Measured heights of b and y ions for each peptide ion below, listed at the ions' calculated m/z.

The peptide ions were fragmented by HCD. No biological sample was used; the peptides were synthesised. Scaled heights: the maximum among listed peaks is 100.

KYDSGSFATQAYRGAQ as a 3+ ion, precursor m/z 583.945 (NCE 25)
147.076/31.9 = y1
218.114/2.2 = y2
275.135/4.4 = y3
292.166/2.2 = b2
297.653/2.2 = y5^2
333.172/8.8 = y6^2
393.177/4.4 = b7^2
397.201/8.8 = y7^2
407.193/3.3 = b3
428.695/15.4 = b8^2
431.236/11.0 = y4
447.725/24.2 = y8^2
479.219/26.4 = b9^2
483.244/3.3 = y9^2
543.249/8.8 = b10^2
551.246/2.2 = b5
578.767/13.2 = b11^2
594.299/74.7 = y5
638.278/14.3 = b6
665.337/100.0 = y6
738.349/16.5 = b13^2
766.860/7.7 = b14^2
785.346/37.4 = b7
793.395/50.5 = y7
802.379/50.5 = b15^2
856.384/63.7 = b8
894.443/19.8 = y8
957.431/16.5 = b9
965.480/3.3 = y9
1085.490/5.5 = b10

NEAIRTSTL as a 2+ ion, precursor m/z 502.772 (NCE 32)
132.102/15.0 = y1
233.150/11.0 = y2
244.093/34.0 = b2
315.130/15.0 = b3
428.214/2.0 = b4
577.330/28.0 = y5
584.315/3.0 = b5
685.363/3.0 = b6
690.414/44.0 = y6
761.452/100.0 = y7
772.395/5.0 = b7
873.442/6.0 = b8
890.494/9.0 = y8

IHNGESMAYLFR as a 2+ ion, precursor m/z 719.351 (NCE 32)
175.119/8.0 = y1
251.150/62.0 = b2
322.187/4.0 = y2
365.193/11.0 = b3
422.215/2.0 = b4
435.271/3.0 = y3
551.257/2.0 = b5
598.335/4.0 = y4
662.809/51.0 = y11^2
669.372/6.0 = y5
800.412/5.0 = y6
840.367/2.0 = b8
887.444/19.0 = y7
1003.430/2.0 = b9
1016.487/6.0 = y8
1073.508/38.0 = y9
1187.551/100.0 = y10
1324.610/1.0 = y11

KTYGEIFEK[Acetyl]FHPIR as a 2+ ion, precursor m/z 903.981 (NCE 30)
175.119/19.0 = y1
230.150/10.0 = b2
288.203/3.0 = y2
385.256/100.0 = y3
393.213/6.0 = b3
450.235/2.0 = b4
522.315/39.0 = y4
558.303/3.0 = y8^2
579.277/18.0 = b5
614.846/3.0 = y9^2
669.383/24.0 = y5
679.367/3.0 = y10^2
692.361/22.0 = b6
707.878/10.0 = y11^2
789.409/45.0 = y12^2
839.489/35.0 = y6
839.933/39.0 = y13^2
968.531/41.0 = y7
1115.600/95.0 = y8
1138.578/9.0 = b9
1228.684/48.0 = y9
1285.646/14.0 = b10
1357.726/20.0 = y10
1414.748/52.0 = y11
1422.705/25.0 = b11
1577.811/41.0 = y12
1632.842/2.0 = b13
1678.859/26.0 = y13

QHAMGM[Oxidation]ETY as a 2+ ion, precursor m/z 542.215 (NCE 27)
182.081/100.0 = y1
266.125/12.0 = b2
283.129/68.0 = y2
336.633/16.0 = b6^2
337.162/10.0 = b3
401.155/34.0 = b7^2
451.678/27.0 = b8^2
468.202/11.0 = b4
672.259/37.0 = b6
801.302/56.0 = b7
902.349/44.0 = b8

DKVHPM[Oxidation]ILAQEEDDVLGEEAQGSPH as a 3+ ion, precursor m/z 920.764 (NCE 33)
156.077/34.0 = y1
244.129/3.0 = b2
253.130/100.0 = y2
340.162/10.0 = y3
343.198/4.0 = b3
362.676/3.0 = b6^2
397.183/33.0 = y4
419.218/5.0 = b7^2
475.760/7.0 = b8^2
480.257/46.0 = b4
511.279/7.0 = b9^2
512.738/2.0 = y10^2
525.242/12.0 = y5
575.308/9.0 = b10^2
596.279/25.0 = y6
639.829/14.0 = b11^2
704.350/8.0 = b12^2
724.345/5.0 = b6
725.321/19.0 = y7
761.864/8.0 = b13^2
819.377/39.0 = b14^2
837.429/14.0 = b7
854.364/10.0 = y8
868.912/8.0 = b15^2
911.385/73.0 = y9
925.454/2.0 = b16^2
950.513/17.0 = b8
1021.550/17.0 = b9
1024.469/39.0 = y10
1123.538/4.0 = y11
1149.609/9.0 = b10
1238.565/2.0 = y12
1353.592/2.0 = y13